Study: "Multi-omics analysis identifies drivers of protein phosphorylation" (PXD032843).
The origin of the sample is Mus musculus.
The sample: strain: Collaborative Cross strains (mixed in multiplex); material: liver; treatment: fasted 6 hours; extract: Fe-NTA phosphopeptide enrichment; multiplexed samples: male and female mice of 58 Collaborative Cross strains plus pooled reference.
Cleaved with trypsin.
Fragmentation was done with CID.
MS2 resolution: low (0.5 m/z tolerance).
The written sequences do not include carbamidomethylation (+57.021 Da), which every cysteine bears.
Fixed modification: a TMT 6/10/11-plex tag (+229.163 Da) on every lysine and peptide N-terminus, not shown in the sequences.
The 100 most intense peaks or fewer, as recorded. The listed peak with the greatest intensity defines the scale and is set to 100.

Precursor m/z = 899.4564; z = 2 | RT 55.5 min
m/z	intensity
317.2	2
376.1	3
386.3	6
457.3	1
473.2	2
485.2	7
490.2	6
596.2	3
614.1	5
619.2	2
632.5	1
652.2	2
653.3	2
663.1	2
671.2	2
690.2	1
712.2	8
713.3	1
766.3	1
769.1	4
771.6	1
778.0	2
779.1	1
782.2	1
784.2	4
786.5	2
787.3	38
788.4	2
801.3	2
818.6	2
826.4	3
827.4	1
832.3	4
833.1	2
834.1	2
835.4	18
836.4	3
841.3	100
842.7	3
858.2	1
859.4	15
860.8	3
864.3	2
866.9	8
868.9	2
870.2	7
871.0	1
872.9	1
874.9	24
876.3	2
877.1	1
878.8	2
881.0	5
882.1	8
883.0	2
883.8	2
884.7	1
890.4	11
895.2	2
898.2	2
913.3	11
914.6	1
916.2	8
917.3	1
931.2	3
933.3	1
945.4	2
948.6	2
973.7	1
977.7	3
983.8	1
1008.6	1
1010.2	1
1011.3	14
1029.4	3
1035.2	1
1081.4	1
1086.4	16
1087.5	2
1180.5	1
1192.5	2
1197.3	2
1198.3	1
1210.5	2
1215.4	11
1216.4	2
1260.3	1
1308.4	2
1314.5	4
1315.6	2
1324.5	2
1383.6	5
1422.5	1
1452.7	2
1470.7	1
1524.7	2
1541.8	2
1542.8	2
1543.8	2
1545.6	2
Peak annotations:
  317.2 b1+
  376.1 y1+
  485.2 b3-H3PO4+
  490.2 y2+
  614.1 b4-H3PO4+
  619.2 y3+
  671.2 b5-H3PO4+
  712.2 b4+
  713.3 b4+ isotope
  769.1 b5+
  784.2 b6-H3PO4+
  787.3 y5+
  788.4 y5+ isotope
  882.1 b6+
  883.0 b6+ isotope
  890.4 precursor-H2O++
  913.3 b7-H3PO4+
  916.2 y6+
  917.3 y6+ isotope
  1011.3 b7+
  1029.4 y7+
  1081.4 b9-H3PO4+
  1086.4 y8+
  1087.5 y8+ isotope
  1210.5 b10-H3PO4+
  1215.4 y9+
  1216.4 y9+ isotope
  1314.5 y10+
  1315.6 y10+ isotope
  1324.5 b11-H3PO4+
  1383.6 y11-H3PO4+
Best candidate: SS(ph)VEGLEPAENK [0.90] or S(ph)SVEGLEPAENK [0.05]
Same sequence; the site is what is uncertain.
Modified residues: phosphorylation on S2
Formula: C68[13C]8H127N16[15N]2O29P
Monoisotopic mass: 1796.8963 Da
Precursor mass error: +1.1 ppm
Cleavages seen: 10 of 11
Species: Mus musculus